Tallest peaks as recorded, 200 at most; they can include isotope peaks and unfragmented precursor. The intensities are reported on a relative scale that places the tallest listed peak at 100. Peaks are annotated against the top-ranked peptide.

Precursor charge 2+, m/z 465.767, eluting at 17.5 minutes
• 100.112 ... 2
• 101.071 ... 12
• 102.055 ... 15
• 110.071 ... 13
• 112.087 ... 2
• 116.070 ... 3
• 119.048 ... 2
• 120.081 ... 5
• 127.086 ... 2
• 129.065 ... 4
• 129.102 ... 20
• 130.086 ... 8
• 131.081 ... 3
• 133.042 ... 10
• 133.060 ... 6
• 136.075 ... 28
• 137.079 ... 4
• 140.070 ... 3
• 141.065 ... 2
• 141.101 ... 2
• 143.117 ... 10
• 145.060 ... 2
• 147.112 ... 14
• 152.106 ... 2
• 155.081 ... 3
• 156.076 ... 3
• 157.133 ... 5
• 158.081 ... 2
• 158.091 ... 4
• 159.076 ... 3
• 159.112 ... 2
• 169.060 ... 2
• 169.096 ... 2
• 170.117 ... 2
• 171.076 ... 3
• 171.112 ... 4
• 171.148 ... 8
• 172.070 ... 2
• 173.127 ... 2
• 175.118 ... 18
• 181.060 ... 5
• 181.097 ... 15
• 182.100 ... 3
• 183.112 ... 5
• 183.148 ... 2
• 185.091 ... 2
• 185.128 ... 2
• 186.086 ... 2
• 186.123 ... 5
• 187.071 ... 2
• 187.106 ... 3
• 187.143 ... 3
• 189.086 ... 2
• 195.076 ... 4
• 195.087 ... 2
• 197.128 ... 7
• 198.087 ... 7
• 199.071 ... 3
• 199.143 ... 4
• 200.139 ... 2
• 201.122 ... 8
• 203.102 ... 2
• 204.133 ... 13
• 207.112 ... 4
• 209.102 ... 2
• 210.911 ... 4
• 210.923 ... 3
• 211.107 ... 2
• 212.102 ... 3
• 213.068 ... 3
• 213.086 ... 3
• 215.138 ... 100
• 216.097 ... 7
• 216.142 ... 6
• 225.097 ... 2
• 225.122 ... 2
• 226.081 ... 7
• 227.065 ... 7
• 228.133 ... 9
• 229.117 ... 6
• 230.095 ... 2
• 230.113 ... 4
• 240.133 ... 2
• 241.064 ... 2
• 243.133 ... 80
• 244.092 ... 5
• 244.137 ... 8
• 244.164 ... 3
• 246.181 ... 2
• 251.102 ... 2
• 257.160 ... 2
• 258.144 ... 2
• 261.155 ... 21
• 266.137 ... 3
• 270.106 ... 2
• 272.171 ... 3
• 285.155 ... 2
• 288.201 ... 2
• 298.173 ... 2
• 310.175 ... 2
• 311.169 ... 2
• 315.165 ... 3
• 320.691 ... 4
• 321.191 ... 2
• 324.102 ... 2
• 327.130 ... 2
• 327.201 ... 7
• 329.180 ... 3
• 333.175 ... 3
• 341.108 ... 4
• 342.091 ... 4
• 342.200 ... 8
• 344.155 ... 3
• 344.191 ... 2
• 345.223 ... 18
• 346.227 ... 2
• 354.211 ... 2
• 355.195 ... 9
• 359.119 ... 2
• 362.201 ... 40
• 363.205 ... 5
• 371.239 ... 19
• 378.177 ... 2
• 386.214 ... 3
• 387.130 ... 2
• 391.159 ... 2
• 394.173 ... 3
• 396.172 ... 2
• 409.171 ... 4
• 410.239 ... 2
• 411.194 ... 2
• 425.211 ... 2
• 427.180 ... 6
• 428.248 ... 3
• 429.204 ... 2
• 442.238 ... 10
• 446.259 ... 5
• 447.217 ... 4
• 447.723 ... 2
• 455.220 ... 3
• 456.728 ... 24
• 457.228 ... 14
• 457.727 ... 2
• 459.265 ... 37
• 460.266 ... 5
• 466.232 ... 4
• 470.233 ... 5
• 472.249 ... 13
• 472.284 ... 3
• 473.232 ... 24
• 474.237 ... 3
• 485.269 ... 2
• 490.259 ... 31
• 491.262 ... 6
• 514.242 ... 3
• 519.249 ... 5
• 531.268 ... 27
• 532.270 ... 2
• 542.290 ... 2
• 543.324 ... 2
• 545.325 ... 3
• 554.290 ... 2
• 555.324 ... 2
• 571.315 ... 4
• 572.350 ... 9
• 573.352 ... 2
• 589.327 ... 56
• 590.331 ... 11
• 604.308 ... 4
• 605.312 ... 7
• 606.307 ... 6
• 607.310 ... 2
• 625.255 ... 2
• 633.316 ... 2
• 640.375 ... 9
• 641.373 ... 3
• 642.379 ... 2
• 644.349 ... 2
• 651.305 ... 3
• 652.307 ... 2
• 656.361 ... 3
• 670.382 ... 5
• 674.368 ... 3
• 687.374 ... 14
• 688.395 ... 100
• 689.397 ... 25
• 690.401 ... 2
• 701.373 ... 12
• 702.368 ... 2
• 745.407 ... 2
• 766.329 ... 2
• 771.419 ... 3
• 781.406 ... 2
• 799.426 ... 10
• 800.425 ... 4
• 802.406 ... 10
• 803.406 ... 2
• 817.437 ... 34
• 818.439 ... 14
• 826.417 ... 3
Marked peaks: a2 = 215.138, y7 = 688.395, b2 = 243.133, y6 = 589.327, y4 = 362.201, y8 = 817.437, y5 = 490.259, y7 M+1 = 689.397, y5-NH3 = 473.232, y3 = 261.155, y1-H2O = 129.102, immonium E = 102.055, y1 = 147.112, y8 M+1 = 818.439, y5-H2O = 472.249, y2 = 204.133, immonium Q = 101.071, y6 M+1 = 590.331, y8-H2O = 799.426, internal-VQ = 228.133, internal-VV-CO = 171.148, y1-NH3 = 130.086, internal-EV-CO = 201.122, b3 = 342.200, b2 M+1 = 244.137, internal-TGG-H2O = 198.087, internal-VVQ = 327.201, internal-TGG = 216.097, y5 M+1 = 491.262, a2 M+1 = 216.142, internal-EV = 229.117, y4 M+1 = 363.205, y2-H2O = 186.123, internal-QT = 230.113, internal-VV = 199.143, y6-H2O = 571.315, y8-H2O M+1 = 800.425, internal-TG = 159.076, internal-VVQT = 428.248, internal-QT-H2O = 212.102, internal-QTGG = 344.155, y2-NH3 = 187.106, internal-VQT = 329.180, y5-NH3 M+1 = 474.237, internal-TG-CO = 131.081, y4-H2O = 344.191, y7 M+2 = 690.401, internal-VQT-H2O = 311.169, internal-TG-H2O = 141.065, b2-H2O = 225.122, internal-EV-H2O = 211.107, internal-VQ-CO = 200.139
Matches:
  LEVVQTGGK (confidence 0.99)
Theoretical neutral mass: 929.5182 Da | Intensity explained: 54% | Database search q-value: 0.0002 | Protein match: Proteasome subunit alpha type (LOC116288513, A0A6P8HEY4) | Measured neutral mass: 929.519 Da | Termini: one end was not made by the enzyme | Order not shown by the fragments: none

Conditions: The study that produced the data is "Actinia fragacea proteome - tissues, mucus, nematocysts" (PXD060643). Source organism: Actinia fragacea. Conditions of this sample: extract: SDT buffer protein extract, trypsin digest. Digestion was done with trypsin. MS used: Q Exactive HF.